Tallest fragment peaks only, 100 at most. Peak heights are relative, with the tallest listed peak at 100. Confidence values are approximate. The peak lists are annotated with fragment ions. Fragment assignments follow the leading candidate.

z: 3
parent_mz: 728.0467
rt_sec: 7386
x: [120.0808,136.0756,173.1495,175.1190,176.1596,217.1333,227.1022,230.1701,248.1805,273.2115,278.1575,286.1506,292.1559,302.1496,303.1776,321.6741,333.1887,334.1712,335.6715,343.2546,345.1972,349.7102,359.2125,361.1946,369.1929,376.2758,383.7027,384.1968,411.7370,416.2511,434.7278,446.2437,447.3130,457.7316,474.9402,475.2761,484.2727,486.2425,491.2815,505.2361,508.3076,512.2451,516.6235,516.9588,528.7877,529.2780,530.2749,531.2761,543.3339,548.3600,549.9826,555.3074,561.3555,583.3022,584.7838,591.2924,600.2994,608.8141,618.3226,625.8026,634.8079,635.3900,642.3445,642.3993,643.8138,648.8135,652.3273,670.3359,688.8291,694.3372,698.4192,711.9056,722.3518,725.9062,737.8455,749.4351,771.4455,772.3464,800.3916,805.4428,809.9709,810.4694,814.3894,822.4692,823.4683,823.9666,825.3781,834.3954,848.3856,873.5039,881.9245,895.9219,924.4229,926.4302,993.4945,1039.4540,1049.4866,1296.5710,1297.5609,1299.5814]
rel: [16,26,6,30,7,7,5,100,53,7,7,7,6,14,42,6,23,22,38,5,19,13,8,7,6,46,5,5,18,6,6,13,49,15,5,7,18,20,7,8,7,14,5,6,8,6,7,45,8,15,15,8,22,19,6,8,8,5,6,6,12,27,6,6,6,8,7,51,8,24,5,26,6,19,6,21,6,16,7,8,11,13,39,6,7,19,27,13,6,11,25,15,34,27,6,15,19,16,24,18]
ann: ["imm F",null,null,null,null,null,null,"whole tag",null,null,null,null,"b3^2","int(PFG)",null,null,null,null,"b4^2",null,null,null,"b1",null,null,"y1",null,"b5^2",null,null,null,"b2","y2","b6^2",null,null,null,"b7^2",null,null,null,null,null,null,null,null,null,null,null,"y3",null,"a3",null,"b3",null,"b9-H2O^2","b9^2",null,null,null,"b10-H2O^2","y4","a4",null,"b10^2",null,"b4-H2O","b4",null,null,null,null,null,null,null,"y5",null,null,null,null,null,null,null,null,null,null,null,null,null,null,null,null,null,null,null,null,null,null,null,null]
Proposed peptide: [TMT6plex]-ESHSPFGLDSFNSTAK[TMT6plex]
Match probability: 0.99
Also possible: -
Formula: C91[13C]8H150N22[15N]2O31; Calculated mass: 2181.1108 Da; Matched intensity: 33%; Bond coverage: 14 of 15; Source protein: Lysine-specific demethylase 3B (KDM3B, Q7LBC6); Protein positions: 1250-1265; Species: Homo sapiens; Neutral mass: 2181.118 Da

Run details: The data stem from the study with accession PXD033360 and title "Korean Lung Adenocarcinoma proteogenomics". Sample species: Homo sapiens. Sample conditions: material: lung tissue; clinical group: never-smoker lung adenocarcinoma without EGFR or ALK alteration; extract: tryptic peptides, high-pH reversed-phase fraction, global proteome; fraction: 12. Digestion: trypsin. Mass spectrometer Q Exactive, fragmentation HCD.